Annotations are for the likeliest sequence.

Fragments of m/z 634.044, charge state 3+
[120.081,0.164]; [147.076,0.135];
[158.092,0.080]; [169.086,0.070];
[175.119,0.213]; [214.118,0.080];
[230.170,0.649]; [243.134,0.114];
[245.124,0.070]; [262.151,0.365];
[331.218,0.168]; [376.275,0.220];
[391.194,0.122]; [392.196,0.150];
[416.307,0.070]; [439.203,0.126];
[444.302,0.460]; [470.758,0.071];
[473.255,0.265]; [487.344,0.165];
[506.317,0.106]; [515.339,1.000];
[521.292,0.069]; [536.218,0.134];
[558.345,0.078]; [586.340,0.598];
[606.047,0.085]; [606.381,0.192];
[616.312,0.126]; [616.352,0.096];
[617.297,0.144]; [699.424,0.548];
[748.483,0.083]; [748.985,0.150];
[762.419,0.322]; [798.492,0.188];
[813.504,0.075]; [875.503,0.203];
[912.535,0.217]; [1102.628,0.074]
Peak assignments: 147.076: y1+, 230.170: cleaved tag, 473.255: b2+, 558.345: a3+, 586.340: b3+, 616.352: internal K[TMT6plex]EE, 699.424: b4+, 748.483: b9++, 748.985: b9++ M+1, 762.419: y4+, 798.492: b5+, 875.503: y5+, 912.535: b6+, 1102.628: y7+
Rank 1: [TMT6plex]-DQLIVNLLK[TMT6plex]EEQ - secure, 99%
PTMs: a TMT 6/10/11-plex tag on the N-terminus and a TMT 6/10/11-plex tag on K9
Share of listed intensity explained: 44%
Backbone bonds with an ion: 9 of 11
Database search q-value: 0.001
Neutral mass: 1899.110 Da
Peptide ends: one end was not made by the enzyme
Order not fixed by the main ion series: D1-Q2

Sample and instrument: Source species: Mus musculus. Sample details: strain: C57BL/6J; material: quadriceps muscle; extract: TiO2 phosphopeptide enrichment (acetyl-lysine flow-through); sex: female; mixed groups: young, aged, aged + Corylin, pooled reference. The digest was prepared with trypsin. Data acquired on Orbitrap Fusion Lumos.